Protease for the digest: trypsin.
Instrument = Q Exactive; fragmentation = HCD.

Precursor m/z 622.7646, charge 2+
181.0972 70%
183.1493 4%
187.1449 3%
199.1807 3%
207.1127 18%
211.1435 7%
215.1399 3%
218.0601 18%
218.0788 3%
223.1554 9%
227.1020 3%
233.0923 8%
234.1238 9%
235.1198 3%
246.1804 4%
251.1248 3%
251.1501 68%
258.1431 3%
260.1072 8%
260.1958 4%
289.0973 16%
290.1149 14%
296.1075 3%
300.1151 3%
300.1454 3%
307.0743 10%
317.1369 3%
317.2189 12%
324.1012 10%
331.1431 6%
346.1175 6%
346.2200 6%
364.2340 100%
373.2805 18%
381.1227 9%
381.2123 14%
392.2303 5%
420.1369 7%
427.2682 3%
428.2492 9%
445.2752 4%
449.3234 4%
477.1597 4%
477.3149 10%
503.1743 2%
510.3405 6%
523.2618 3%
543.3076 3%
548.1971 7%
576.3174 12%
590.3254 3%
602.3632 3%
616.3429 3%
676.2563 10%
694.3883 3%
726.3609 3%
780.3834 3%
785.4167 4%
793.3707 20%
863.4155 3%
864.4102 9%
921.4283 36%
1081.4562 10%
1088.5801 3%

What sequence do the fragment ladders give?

A precursor at m/z 622.7646 with charge 2+ means a neutral mass of 1243.515 Da.

y series, C-terminal end first, starting from the mass of water plus a proton (19.018):
y2 246.1804: +227.1626 = a gap that may be K + V (this step gives no order)
y3 317.2189: +71.0385 = A
y4 445.2752: +128.0563 = Q
y5 576.3174: +131.0422 = M
y7 793.3707: +217.0533 = a gap that may be C(+57.02) + G (this step gives no order)
y8 864.4102: +71.0395 = A
y9 921.4283: +57.0181 = G
y10 1081.4562: +160.0279 = C(+57.02)
Remaining mass between the last y ion and MH+: 163.07 = Y

b series read N-terminus first; origin at a proton (1.007):
b2 324.1012: +323.0939 = a gap that may be C(+57.02) + Y (this step gives no order)
b3 381.1227: +57.0215 = G

What the steps support is YC(cam)GA[217.0533]MQA[227.1626]; they leave the rest open.

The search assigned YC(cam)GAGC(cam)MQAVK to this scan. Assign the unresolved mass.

217.0533: GC(cam), 217.052 by calculation
227.1626: VK, 227.163 by calculation
Calculated mass 1243.515 Da; observed 1243.515 Da.

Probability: 99%
Ion assignments: y2 = 246.1804; internal C(cam)GA = 289.0973; a2 = 296.1075; y3 = 317.2189; b2 = 324.1012; internal MQA = 331.1431; internal C(cam)GAG = 346.1175; b3 = 381.1227; internal C(cam)MQ = 420.1369; y4-H2O = 427.2682; y4-NH3 = 428.2492; y4 = 445.2752; internal GC(cam)MQ = 477.1597; y5 = 576.3174; y7 = 793.3707; y8 = 864.4102; y9 = 921.4283; y10 = 1081.4562